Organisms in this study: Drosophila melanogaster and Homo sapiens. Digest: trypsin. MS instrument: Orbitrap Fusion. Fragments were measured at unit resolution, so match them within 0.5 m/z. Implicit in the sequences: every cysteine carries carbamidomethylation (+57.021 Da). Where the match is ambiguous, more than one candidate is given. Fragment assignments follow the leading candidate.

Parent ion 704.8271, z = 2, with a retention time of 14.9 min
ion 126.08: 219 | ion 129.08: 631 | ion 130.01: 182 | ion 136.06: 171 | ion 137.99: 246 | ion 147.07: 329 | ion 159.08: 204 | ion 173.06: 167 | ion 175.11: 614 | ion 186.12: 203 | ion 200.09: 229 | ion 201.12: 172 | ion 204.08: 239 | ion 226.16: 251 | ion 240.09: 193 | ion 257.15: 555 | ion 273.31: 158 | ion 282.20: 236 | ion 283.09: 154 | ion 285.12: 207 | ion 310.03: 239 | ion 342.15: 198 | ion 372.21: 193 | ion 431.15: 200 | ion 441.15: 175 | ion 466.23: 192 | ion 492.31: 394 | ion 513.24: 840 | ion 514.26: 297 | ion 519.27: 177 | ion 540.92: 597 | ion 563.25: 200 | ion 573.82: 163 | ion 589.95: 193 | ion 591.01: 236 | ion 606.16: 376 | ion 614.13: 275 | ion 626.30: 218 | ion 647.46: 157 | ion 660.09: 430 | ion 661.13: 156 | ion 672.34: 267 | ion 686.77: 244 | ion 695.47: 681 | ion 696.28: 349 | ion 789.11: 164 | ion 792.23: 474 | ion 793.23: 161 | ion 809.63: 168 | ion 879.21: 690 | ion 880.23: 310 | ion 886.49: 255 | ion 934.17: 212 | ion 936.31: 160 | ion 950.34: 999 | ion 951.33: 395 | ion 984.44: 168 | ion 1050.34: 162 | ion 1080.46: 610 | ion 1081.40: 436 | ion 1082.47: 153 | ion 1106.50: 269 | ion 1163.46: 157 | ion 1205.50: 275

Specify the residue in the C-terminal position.
Arginine, i.e. R.

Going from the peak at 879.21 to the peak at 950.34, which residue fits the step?
Taking the difference yields 71.13, in agreement with alanine (A), residue mass 71.04.

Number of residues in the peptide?
A total of 14 residues.

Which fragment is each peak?
175.11 is y(1), 285.12 is b(4)-H2O, 342.15 is b(5)-H2O, 431.15 is a(6), 441.15 is b(6)-H2O, 519.27 is y(4), 606.16 is y(5), 695.47 is parent-H2O++, 792.23 is y(6), 793.23 is y(6) isotope, 879.21 is y(7), 880.23 is y(7) isotope, 950.34 is y(8), 951.33 is y(8) isotope, 1106.50 is y(10), 1163.46 is y(11)

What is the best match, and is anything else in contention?
TGSGGVASWSETNR
Reliability: 0.99
Other candidates: none close

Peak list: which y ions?
y1, y4, y5, y6, y7, y8, y10 and y11.

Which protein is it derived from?
Splicing factor 3A subunit 2 (Sf3a2, Q9VU15, Drosophila melanogaster), residues 11 to 24.

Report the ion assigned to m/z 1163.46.
The peak at m/z 1163.46 belongs to y(11), i.e. the last 11 residues (GGVASWSETNR), charge 1+.

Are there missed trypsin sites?
No.